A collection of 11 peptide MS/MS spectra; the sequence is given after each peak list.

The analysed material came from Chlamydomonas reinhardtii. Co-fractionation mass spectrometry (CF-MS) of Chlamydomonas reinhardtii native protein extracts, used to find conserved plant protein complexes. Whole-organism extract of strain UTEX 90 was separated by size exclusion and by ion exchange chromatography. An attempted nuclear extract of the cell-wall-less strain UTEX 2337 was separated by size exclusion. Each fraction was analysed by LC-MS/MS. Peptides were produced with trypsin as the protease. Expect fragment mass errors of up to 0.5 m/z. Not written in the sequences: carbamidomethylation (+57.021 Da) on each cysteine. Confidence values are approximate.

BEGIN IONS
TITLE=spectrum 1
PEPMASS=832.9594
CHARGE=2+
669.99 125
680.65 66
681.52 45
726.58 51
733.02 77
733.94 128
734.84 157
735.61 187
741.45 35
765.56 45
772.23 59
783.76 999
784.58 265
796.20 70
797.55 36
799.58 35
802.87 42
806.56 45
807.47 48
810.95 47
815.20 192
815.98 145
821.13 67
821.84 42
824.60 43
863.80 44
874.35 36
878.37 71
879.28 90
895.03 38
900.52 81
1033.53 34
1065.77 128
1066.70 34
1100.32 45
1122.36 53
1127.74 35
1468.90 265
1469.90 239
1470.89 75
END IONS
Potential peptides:
1. VPPEDNIEAVLEIVK (prob. 90%)
Cleavages seen: 4 of 14
Protein match: MI domain-containing protein (CHLRE_12g529950v5, A0A2K3D4R1)
Protein's organism: Chlamydomonas reinhardtii
Labelled peaks:
- y13^2+, 734.84
- b7, 765.56
- y14^2+, 783.76
- y8, 900.52
- y10, 1127.74
- y13, 1468.90
- y13 M+1, 1469.90

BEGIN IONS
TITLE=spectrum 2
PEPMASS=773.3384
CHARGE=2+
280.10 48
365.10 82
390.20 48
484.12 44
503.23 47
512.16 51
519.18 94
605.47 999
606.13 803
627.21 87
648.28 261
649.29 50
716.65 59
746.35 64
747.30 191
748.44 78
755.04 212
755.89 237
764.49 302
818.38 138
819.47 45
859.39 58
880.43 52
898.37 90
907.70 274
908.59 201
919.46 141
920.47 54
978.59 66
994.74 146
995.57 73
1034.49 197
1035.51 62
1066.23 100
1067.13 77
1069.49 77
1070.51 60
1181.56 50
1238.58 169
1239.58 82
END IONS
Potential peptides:
1. CFGFDTAVEESQR (prob. 99%)
Cleavages seen: 9 of 12
Protein match: Phosphofructokinase domain-containing protein (CHLRE_12g553250v5, A8IYM0)
Protein's organism: Chlamydomonas reinhardtii
Labelled peaks:
- a2, 280.10
- b3, 365.10
- y3, 390.20
- a4, 484.12
- b4, 512.16
- y4, 519.18
- b5, 627.21
- y5, 648.28
- y5 M+1, 649.29
- y6, 747.30
- y6 M+1, 748.44
- parent-18^2+, 764.49
- y7, 818.38
- y7 M+1, 819.47
- b8-18, 880.43
- b8, 898.37
- y8, 919.46
- y8 M+1, 920.47
- y9, 1034.49
- y9 M+1, 1035.51
- y10, 1181.56
- y11, 1238.58
- y11 M+1, 1239.58

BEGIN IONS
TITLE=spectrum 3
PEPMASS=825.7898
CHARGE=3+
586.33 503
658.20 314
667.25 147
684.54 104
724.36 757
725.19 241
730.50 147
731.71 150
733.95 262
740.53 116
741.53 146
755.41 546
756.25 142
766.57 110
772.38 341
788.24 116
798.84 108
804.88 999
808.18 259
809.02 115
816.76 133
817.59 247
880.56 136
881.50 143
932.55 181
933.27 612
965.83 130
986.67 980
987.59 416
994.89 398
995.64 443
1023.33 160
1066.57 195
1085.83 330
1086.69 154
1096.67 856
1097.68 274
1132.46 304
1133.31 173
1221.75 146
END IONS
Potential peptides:
1. LVAFDNQKQVQIM[+15.9949]GFLVQRPK (prob. 90%)
Cleavages seen: 6 of 20
Labelled peaks:
- y11^2+, 667.25
- y18^3+, 731.71
- y6, 740.53
- y19^3+, 755.41
- b13^2+, 766.57
- b7 or y20^3+, 788.24
- y16^2+ or b17-18^2+, 965.83
- y17^2+, 1023.33
- y18^2+, 1096.67
- y19^2+, 1132.46

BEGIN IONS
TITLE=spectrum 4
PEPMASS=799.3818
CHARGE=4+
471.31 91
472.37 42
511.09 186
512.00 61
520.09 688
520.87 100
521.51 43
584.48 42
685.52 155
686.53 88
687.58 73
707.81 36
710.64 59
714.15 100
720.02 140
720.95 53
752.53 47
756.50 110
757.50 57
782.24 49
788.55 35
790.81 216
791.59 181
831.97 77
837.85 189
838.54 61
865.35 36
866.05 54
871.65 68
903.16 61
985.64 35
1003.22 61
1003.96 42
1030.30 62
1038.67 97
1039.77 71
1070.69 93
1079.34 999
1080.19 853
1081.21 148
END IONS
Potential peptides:
1. TSGTCWENESEKNKGDSFVPGQATLPGGLK (prob. 90%)
Cleavages seen: 5 of 29
Protein match: RCC1-like domain-containing protein (CHLRE_12g498450v5, A8JGJ7)
Protein's organism: Chlamydomonas reinhardtii
Labelled peaks:
- y5, 471.31
- y11^2+, 520.09
- y6, 584.48
- y7, 685.52
- y7 M+1, 686.53
- b19^3+, 720.02
- y8, 756.50
- y8 M+1, 757.50
- b23^3+, 837.85
- y11, 1038.67
- y11 M+1, 1039.77
- b19^2+, 1079.34

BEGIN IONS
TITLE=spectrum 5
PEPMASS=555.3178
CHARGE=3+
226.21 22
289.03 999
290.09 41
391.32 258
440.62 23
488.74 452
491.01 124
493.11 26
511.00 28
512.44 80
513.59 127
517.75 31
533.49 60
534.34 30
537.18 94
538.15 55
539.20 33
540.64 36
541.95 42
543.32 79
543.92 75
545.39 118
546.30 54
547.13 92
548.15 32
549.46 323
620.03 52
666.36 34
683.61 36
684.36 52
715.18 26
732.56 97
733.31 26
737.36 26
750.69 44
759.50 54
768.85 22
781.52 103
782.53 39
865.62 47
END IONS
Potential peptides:
1. EAPKEEAKPAKAPVAK (prob. 90%)
Cleavages seen: 4 of 15
Protein match: Hyaluronan/mRNA-binding protein domain-containing protein (CHLRE_09g393358v5, A8J087)
Protein's organism: Chlamydomonas reinhardtii
Labelled peaks:
- y8^2+, 391.32
- y14^3+, 488.74
- y10^2+ or b9^2+, 491.01
- y15^3+, 512.44
- b5-18, 537.18
- parent-18^3+, 549.46
- y12^2+, 620.03
- y14^2+, 732.56
- b7-18, 737.36
- y8, 781.52
- y8 M+1, 782.53

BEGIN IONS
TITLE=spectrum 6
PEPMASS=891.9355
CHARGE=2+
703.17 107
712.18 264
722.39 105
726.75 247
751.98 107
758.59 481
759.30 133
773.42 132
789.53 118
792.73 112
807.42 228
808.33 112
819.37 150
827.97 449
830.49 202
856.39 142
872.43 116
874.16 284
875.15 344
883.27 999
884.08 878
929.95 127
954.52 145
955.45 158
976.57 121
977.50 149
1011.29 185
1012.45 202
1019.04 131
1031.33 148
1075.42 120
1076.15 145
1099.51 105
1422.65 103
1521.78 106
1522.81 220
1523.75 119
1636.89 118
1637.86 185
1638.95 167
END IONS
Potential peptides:
1. ERYAGTEFGPSNLVDK (prob. 90%)
Cleavages seen: 6 of 15
Labelled peaks:
- b7-18, 789.53
- b7, 807.42
- b7 M+1, 808.33
- parent-18^2+, 883.27
- b8, 954.52
- y9, 976.57
- b9, 1011.29
- b13, 1422.65
- b14, 1521.78
- b15, 1636.89

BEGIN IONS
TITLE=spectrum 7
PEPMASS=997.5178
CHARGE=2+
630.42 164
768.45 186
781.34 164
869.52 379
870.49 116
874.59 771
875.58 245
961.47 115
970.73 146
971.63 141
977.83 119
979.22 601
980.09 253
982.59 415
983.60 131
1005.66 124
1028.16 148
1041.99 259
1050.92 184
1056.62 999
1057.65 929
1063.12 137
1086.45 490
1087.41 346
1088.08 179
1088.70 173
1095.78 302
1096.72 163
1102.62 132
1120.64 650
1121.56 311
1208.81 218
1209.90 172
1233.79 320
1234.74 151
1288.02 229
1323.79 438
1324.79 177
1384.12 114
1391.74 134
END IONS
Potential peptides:
1. LGSENGIDLLLTCVAQYK (prob. 90%)
Cleavages seen: 5 of 17
Protein match: Beta-catenin-like protein 1 N-terminal domain-containing protein (CHLRE_02g093300v5, A0A2K3E1E8)
Protein's organism: Chlamydomonas reinhardtii
Labelled peaks:
- y6 or b8-18, 768.45
- y7, 869.52
- y7 M+1, 870.49
- y8, 982.59
- y8 M+1, 983.60
- y9, 1095.78
- y9 M+1, 1096.72
- y10, 1208.81
- y10 M+1, 1209.90
- y11, 1323.79
- y11 M+1, 1324.79

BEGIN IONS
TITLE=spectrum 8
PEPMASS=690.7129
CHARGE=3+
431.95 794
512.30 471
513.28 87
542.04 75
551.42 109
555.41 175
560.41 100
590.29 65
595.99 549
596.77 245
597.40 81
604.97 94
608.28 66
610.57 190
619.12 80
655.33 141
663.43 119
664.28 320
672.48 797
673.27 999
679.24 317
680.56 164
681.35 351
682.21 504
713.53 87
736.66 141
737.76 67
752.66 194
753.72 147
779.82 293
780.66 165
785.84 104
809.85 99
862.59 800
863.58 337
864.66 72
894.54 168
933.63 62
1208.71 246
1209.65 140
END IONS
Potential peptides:
1. QAAAAVPPGAESSAPPLPPLTK (prob. 90%)
Cleavages seen: 5 of 21
Protein match: Uncharacterized protein (CHLRE_07g313450v5, A0A2K3DII2)
Protein's organism: Chlamydomonas reinhardtii
Labelled peaks:
- y8^2+, 431.95
- b6, 512.30
- b6 M+1, 513.28
- y5, 555.41
- b13-18^2+, 560.41
- b14-18^2+, 595.99
- b14^2+, 604.97
- y12^2+, 619.12
- y16^2+, 779.82
- y8, 862.59
- y8 M+1, 863.58
- y9, 933.63
- b14, 1208.71
- b14 M+1, 1209.65

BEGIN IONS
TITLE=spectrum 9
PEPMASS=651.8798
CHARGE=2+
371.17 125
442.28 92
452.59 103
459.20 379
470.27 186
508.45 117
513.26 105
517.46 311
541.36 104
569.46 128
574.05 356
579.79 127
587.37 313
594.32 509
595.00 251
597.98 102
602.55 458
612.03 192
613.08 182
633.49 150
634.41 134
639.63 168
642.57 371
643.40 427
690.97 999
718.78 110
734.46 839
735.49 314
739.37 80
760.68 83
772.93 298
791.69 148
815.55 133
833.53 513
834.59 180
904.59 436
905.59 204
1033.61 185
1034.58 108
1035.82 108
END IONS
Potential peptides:
1. VGIEAVFKNGLR (prob. 99%)
Cleavages seen: 8 of 11
Protein match: acetylglutamate kinase (CHLRE_01g015000v5, A8HPI1)
Protein's organism: Chlamydomonas reinhardtii
Labelled peaks:
- a4, 371.17
- a5 or y4-17, 442.28
- y4, 459.20
- b5, 470.27
- b10^2+ or y9-18^2+, 508.45
- y9^2+, 517.46
- a6, 541.36
- b6 or y5-18, 569.46
- y10^2+, 574.05
- y5, 587.37
- y11^2+, 602.55
- parent-18^2+, 642.57
- y6, 734.46
- y6 M+1, 735.49
- y7-18, 815.55
- y7, 833.53
- y7 M+1, 834.59
- y8, 904.59
- y8 M+1, 905.59
- y9, 1033.61
- y9 M+1, 1034.58

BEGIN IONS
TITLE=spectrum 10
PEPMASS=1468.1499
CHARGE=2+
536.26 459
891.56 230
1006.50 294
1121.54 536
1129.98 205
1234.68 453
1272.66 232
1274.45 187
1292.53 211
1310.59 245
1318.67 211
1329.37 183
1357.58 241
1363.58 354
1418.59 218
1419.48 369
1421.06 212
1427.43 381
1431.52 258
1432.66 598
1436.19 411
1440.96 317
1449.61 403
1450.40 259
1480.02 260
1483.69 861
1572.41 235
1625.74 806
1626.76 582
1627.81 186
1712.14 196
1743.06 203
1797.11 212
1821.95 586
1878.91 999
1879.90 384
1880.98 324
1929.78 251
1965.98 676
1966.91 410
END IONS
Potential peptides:
1. EGLGSESM[+15.9949]YSGPVFDELDDNLQGQFGK (prob. 90%)
Cleavages seen: 11 of 26
Protein match: Mitochondrial glycoprotein (CHLRE_10g447100v5, A0A2K3DAY3)
Protein's organism: Chlamydomonas reinhardtii
Labelled peaks:
- y5, 536.26
- y8, 891.56
- y9, 1006.50
- y10, 1121.54
- y20-18^2+ or y20-17^2+, 1129.98
- y11, 1234.68
- b13-18, 1292.53
- b13, 1310.59
- y24^2+, 1318.67
- y12, 1363.58
- y14, 1625.74
- y14 M+1, 1626.76
- y16, 1821.95
- y17, 1878.91
- y17 M+1, 1879.90
- b18, 1929.78
- y18, 1965.98
- y18 M+1, 1966.91

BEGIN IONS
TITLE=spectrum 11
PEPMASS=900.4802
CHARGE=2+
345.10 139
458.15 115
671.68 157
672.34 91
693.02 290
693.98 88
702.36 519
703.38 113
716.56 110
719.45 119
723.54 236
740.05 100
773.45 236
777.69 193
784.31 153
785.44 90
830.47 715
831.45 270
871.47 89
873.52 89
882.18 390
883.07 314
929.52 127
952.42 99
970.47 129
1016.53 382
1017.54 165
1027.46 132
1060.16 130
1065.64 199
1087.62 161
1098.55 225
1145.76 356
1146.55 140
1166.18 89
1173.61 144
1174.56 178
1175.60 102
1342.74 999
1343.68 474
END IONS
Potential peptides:
1. LACLPASASVGAPTVMVR (prob. 99%)
Cleavages seen: 9 of 17
Protein match: 4-alpha-glucanotransferase (CHLRE_02g095126v5, A0A2K3E1T5)
Protein's organism: Chlamydomonas reinhardtii
Labelled peaks:
- b3, 345.10
- b4, 458.15
- y14^2+, 672.34
- y6, 702.36
- y6 M+1, 703.38
- y15-18^2+, 719.45
- y7, 773.45
- b8, 784.31
- b8 M+1, 785.44
- y8, 830.47
- y8 M+1, 831.45
- b9, 871.47
- y9, 929.52
- b10-18, 952.42
- b10, 970.47
- y10, 1016.53
- y10 M+1, 1017.54
- b11, 1027.46
- y11, 1087.62
- b12, 1098.55
- y12, 1174.56
- y12 M+1, 1175.60
- y14, 1342.74
- y14 M+1, 1343.68